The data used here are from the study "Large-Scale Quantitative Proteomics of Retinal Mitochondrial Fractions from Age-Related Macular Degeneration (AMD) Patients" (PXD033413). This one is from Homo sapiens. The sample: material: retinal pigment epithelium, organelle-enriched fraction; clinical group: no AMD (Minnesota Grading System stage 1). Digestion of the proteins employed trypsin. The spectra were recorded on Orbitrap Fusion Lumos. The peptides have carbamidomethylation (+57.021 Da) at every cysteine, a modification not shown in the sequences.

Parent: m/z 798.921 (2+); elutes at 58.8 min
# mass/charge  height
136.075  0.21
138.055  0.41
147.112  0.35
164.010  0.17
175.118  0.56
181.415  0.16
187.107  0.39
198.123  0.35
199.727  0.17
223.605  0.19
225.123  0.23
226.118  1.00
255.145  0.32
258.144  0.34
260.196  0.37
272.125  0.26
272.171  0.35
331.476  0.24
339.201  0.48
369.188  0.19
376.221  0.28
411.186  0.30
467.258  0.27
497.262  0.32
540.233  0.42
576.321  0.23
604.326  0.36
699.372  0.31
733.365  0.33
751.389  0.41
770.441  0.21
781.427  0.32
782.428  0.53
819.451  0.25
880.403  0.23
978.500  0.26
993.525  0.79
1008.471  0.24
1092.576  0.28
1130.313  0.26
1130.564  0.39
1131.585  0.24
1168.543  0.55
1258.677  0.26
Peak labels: 147.11 = y1, 198.12 = a2, 226.12 = b2, 258.14 = y2-NH3, 339.20 = b3, 376.22 = y3, 467.26 = b4, 497.26 = b8(2+), 576.32 = a5, 604.33 = b5, 733.37 = y6, 751.39 = b6, 993.53 = b8, 1092.58 = b9, 1130.56 = y9
Potential peptides:
- PQLQHFIEVETQK (confidence 0.99)
Modified residues: none
Formula: C72H113N19O22
Calculated mass: 1595.8308 Da
Explained intensity: 42%
Bond coverage: 10 of 12
Order not shown by the fragments: P1-Q2, T11-Q12